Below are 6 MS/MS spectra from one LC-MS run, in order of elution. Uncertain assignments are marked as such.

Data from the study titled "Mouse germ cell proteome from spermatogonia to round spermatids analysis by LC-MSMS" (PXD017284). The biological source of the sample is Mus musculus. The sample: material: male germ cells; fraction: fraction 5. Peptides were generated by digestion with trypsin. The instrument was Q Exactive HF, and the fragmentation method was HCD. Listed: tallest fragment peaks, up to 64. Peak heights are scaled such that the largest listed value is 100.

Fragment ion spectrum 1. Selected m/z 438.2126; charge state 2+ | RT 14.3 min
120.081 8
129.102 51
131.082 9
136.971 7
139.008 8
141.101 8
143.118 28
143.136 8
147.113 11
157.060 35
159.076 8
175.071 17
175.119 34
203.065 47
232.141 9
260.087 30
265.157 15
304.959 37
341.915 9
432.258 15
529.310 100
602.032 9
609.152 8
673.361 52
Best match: SDGSPTVGR (confidence 0.99)
Precursor error: -4.3 ppm
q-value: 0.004
Measured neutral mass: 874.411 Da
Matched peaks:
175.071,a2
175.119,y1
203.065,b2
232.141,y2
260.087,b3
265.157,y5++
432.258,y4
529.310,y5
673.361,y7

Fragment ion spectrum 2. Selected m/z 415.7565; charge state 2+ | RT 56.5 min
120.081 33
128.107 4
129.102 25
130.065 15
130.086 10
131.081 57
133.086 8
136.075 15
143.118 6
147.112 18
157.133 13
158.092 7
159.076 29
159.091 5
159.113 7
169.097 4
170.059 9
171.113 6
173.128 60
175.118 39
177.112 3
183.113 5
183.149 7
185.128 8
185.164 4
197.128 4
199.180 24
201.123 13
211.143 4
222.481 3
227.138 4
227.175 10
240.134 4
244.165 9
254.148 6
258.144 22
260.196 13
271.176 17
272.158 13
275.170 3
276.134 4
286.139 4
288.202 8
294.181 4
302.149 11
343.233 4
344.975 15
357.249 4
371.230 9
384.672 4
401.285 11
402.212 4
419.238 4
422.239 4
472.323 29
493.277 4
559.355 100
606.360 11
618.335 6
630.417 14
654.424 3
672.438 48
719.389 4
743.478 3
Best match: SALSAILR (confidence 0.99)
Precursor error: -4.5 ppm
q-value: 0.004
Measured neutral mass: 829.498 Da
Matched peaks:
131.081,a2
157.133,AL-CO internal
158.092,y1-NH3
159.076,b2
173.128,LS-CO internal
175.118,y1
183.113,LS-H2O internal
185.128,AL internal
199.180,IL-CO internal
201.123,LS internal
227.175,IL internal
244.165,a3
254.148,b3-H2O
271.176,y2-NH3
272.158,b3
288.202,y2
401.285,y3
472.323,y4
559.355,y5
654.424,y6-H2O
672.438,y6
743.478,y7

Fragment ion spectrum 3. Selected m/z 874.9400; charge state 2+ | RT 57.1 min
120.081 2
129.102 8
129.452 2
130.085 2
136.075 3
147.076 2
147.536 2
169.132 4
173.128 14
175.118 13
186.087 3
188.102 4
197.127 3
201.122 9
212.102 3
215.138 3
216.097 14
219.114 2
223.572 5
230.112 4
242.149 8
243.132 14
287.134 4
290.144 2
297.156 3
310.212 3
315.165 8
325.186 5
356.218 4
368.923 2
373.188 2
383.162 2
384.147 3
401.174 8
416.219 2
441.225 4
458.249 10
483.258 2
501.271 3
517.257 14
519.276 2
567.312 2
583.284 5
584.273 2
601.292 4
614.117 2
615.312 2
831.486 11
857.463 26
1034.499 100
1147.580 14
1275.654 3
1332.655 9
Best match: TVNTGQIPASASYPWR as its M+1 isotope (confidence 0.99)
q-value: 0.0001
Measured neutral mass: 1747.865 Da (M+1 peak)
Matched peaks:
136.075,imm. Y
173.128,a2
175.118,y1
186.087,GQ internal
188.102,NT-CO internal
201.122,b2
212.102,ASA-H2O internal
216.097,NT internal
230.112,ASA internal
242.149,QI internal
287.134,TGQ internal
297.156,b3-H2O
315.165,b3
401.174,NTGQ internal
441.225,y3-NH3
458.249,y3
583.284,b6-H2O
601.292,b6
1034.499,y9
1147.580,y10
1275.654,y11
1332.655,y12

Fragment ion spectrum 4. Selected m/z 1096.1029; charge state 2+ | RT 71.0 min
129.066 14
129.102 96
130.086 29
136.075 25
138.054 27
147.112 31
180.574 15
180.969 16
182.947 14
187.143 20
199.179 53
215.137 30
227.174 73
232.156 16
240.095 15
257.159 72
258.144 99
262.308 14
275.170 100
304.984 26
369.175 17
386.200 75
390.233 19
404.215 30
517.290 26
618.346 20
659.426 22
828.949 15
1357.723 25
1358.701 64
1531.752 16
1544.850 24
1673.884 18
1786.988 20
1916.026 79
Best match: IIYLRPMQQVDTLTLEQK as its M+2 isotope (confidence 0.55); alternatively IIYLRPMQQ[Deamidated]VDTLTLEQK as its M+1 isotope (confidence 0.20); alternatively IIYLRPMQ[Deamidated]QVDTLTLEQK as its M+1 isotope (confidence 0.20)
The extra dalton could be deamidation or an isotope peak.
Measured neutral mass: 2190.191 Da (M+2 peak)
Matched peaks for the leading candidate:
129.102,y1-H2O
130.086,y1-NH3
136.075,imm. Y
147.112,y1
187.143,TL-CO internal
199.179,a2
215.137,TL internal
227.174,b2
257.159,y2-H2O
258.144,y2-NH3
275.170,y2
386.200,y3-H2O
390.233,b3
404.215,y3
517.290,y4
618.346,y5
659.426,b5
1357.723,b11

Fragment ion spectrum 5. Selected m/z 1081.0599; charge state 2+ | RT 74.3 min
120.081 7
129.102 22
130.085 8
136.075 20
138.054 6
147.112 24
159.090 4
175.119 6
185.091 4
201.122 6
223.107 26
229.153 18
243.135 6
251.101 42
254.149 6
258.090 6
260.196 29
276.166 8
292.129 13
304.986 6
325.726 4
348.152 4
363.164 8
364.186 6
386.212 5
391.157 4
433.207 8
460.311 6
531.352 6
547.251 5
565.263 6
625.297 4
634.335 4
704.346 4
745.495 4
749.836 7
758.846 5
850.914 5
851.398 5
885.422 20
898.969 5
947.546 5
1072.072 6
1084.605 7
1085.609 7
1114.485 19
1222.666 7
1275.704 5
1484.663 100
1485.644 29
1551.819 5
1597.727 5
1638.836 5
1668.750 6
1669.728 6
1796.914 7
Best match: SYLSASLSEHHMATLASIIK as its M+2 isotope (confidence 0.90)
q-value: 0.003
Measured neutral mass: 2160.105 Da (M+2 peak)
Matched peaks:
129.102,y1-H2O
130.085,y1-NH3
136.075,imm. Y
147.112,y1
223.107,a2
251.101,b2
260.196,y2
364.186,b3
433.207,b4-H2O
460.311,y4
531.352,y5
947.546,y9
1084.605,y10
1085.609,y10 M+1

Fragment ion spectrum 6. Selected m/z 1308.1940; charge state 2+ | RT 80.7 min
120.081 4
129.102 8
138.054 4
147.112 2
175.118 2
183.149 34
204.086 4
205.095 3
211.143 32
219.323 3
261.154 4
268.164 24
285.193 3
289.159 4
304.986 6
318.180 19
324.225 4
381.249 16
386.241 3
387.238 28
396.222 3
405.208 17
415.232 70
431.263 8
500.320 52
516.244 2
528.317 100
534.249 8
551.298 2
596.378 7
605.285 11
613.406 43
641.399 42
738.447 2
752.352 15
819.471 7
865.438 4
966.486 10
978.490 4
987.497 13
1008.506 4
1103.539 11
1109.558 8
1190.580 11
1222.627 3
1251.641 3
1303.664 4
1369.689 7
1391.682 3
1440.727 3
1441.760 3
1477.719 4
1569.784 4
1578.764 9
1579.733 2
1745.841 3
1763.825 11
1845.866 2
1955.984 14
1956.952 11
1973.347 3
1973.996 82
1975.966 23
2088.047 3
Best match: IPIGFIPLGQTSSLSHTLFAESGNK as its M+1 isotope (confidence 0.99)
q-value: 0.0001
Measured neutral mass: 2614.373 Da (M+1 peak)
Matched peaks:
120.081,imm. F
129.102,y1-H2O
147.112,y1
183.149,a2
205.095,GF internal
211.143,b2
261.154,y2
268.164,PIG internal
318.180,y3
324.225,b3
381.249,b4
396.222,PLGQ internal
405.208,y4
415.232,PIGF internal
431.263,IGFI internal
500.320,a5
516.244,y5-H2O
528.317,b5
534.249,y5
605.285,y6
613.406,a6
641.399,b6
738.447,b7
752.352,y7
865.438,y8
966.486,y9
978.490,y19-H2O++
987.497,y19++
1103.539,y10
1190.580,y11
1303.664,y12
1477.719,y14
1578.764,y15
1745.841,y17-H2O
1763.825,y17
1955.984,y19-H2O
1956.952,y19-NH3
1973.996,y19